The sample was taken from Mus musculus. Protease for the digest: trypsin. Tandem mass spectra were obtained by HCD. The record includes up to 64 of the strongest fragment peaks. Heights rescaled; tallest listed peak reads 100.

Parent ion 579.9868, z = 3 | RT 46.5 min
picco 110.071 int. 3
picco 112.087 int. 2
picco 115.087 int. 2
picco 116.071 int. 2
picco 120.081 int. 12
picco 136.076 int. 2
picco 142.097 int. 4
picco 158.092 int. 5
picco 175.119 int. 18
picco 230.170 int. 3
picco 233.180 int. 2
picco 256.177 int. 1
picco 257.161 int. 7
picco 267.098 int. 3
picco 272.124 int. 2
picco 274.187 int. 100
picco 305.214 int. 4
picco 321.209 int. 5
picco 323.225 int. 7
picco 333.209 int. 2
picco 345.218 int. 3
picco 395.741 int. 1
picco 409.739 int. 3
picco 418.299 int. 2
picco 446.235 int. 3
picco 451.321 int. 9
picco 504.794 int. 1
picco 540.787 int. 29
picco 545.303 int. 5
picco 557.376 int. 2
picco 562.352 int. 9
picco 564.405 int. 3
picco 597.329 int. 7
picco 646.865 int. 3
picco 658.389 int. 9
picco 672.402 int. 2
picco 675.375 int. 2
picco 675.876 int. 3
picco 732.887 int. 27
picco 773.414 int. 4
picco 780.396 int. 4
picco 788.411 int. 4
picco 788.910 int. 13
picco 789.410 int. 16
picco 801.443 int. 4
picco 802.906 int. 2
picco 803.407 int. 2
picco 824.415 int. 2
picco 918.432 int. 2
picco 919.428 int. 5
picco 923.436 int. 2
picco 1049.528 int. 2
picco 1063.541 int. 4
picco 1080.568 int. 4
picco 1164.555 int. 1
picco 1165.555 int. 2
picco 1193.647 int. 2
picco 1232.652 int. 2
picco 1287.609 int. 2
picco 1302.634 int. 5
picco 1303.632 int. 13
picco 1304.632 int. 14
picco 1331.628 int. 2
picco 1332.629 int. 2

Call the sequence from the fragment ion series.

In neutral form, the 3+ precursor at m/z 579.9868 has a mass of 1736.939 Da.

y series read C-terminus first; origin at water plus a proton (19.018):
y1 175.119: +156.101 = R
y2 274.187: +99.068 = V
y4 446.235: +172.048 = a gap, perhaps D + G
y5 545.303: +99.068 = V
y6 658.389: +113.086 = L/I
y7 773.414: +115.025 = D
y9 1049.528: +276.114 = a gap, perhaps E + F
y10 1164.555: +115.027 = D
Beyond the last y ion, up to the whole peptide (MH+): 573.39 = a gap, perhaps L/I + R, after taking off the terminal +304.21

Reading the b ions from the N-terminus, with a proton (1.007) as the start:
b1 418.299: +417.292 = L/I with the terminal +304.21
b(n) 1080.568: +662.269 = an open gap
b(n) 1193.647: +113.079 = L/I

b 418.299 plus y 1164.555 differs from the neutral mass plus two protons by 156.10 = R

Putting the steps together: [TMTpro]-LRD[276.114 Da]DLV[172.048 Da]VR. This is not a full sequence. Read L as L or I.

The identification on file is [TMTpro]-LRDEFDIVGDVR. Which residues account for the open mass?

The gap of 276.114 is EF, calculated 276.111.
The gap of 172.048 is GD, calculated 172.048.
Total: 1736.938 Da calculated, 1736.939 Da from the precursor.

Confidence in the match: 99%
Labelled peaks:
112.087 → immonium R-NH3
120.081 → immonium F
158.092 → y1-NH3
175.119 → y1
256.177 → y2-H2O
257.161 → y2-NH3
272.124 → internal VGD
274.187 → y2
305.214 → tag ion
345.218 → b3²⁺
409.739 → b4²⁺
418.299 → b1
446.235 → y4
540.787 → b6²⁺
545.303 → y5
557.376 → b2-NH3
597.329 → b7²⁺
646.865 → b8²⁺
658.389 → y6
672.402 → b3-NH3
675.375 → b9²⁺
732.887 → b10²⁺
773.414 → y7
801.443 → b4-NH3
1049.528 → y9
1063.541 → b6-NH3
1080.568 → b6
1164.555 → y10
1165.555 → y10 13C
1193.647 → b7
1303.632 → y11-NH3
1304.632 → y11-NH3 13C